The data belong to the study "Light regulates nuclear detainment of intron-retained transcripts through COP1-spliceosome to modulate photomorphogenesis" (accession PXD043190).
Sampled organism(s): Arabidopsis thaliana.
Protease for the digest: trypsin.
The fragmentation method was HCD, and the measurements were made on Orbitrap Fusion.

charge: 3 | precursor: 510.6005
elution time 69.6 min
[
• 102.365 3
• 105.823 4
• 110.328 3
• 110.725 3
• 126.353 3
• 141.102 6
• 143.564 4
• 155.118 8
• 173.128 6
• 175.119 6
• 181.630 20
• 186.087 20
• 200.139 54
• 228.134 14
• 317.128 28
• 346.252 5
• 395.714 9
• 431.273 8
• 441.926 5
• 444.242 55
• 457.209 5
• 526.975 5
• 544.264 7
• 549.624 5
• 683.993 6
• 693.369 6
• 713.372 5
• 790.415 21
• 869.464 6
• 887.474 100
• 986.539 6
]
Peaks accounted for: y1 = 175.119, internal AN = 186.087, a2 = 200.139, b2 = 228.134, internal ANM = 317.128, y6^2 = 395.714, y3 = 431.273, y7^2 = 444.242, internal PPFD = 457.209, y5 = 693.369, y6 = 790.415, y7-H2O = 869.464, y7 = 887.474, y8 = 986.539
Best match: NIANMVPPFDQKR [very high, 99%]
PTMs: none
Monoisotopic mass: 1528.7820 Da
Error: -1.5 ppm
Intensity explained: 77%
Bond coverage: 7 of 12
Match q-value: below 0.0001
Measured neutral mass: 1528.780 Da